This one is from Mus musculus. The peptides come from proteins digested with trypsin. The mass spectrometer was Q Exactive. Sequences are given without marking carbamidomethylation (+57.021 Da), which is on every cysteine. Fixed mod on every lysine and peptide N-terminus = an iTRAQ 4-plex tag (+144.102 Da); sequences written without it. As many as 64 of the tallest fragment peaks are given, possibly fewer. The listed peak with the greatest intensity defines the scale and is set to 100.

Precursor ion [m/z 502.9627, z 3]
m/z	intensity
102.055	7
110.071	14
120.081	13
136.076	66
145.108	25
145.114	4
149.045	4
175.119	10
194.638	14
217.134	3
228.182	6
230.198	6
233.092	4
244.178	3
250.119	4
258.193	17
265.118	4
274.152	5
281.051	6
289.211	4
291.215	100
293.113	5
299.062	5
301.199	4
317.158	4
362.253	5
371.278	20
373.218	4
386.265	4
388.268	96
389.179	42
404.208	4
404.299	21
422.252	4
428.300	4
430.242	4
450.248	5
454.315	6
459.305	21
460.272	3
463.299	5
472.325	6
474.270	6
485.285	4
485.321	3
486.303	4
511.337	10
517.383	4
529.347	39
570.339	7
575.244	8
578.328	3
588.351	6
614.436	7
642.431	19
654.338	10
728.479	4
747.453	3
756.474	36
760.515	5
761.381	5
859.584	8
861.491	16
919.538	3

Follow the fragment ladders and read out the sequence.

Neutral mass 1505.866 Da (precursor m/z 502.9627, 3+).

y series, read from the C-terminus, starting from water plus a proton (19.018):
y1 291.215: +272.197 = K(+144.10)
y2 388.268: +97.053 = P
y3 459.305: +71.037 = A
y4 588.351: +129.046 = E
From the final y ion to the full peptide (MH+): 918.52 = a gap, left open

Beginning at a proton (1.007), read the b ions from the N-terminus:
b1 258.193: +257.186 = L/I with the terminal +144.10
b2 371.278: +113.085 = L/I
b3 472.325: +101.047 = T
b4 529.347: +57.022 = G
b5 642.431: +113.084 = L/I
b6 756.474: +114.043 = N
b7 919.538: +163.064 = Y

With a calculated mass of 1505.870 Da, ILTGLNYEAPK is the matched peptide. The mass differences alone cannot distinguish L from I.

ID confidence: confident, 99%
Fragment matches: Imm-E 102.06, Imm-Y 136.08, intact tag 145.11, y2^2 194.64, a1 230.20, b1 258.19, int(YE-CO) 265.12, y1 291.22, int(YE) 293.11, b2 371.28, y2 388.27, b3-H2O 454.32, y3 459.31, b3 472.33, b4-H2O 511.34, b4 529.35, y4-H2O 570.34, y4 588.35, a5 614.44, b5 642.43, a6 728.48, b6 756.47, b7 919.54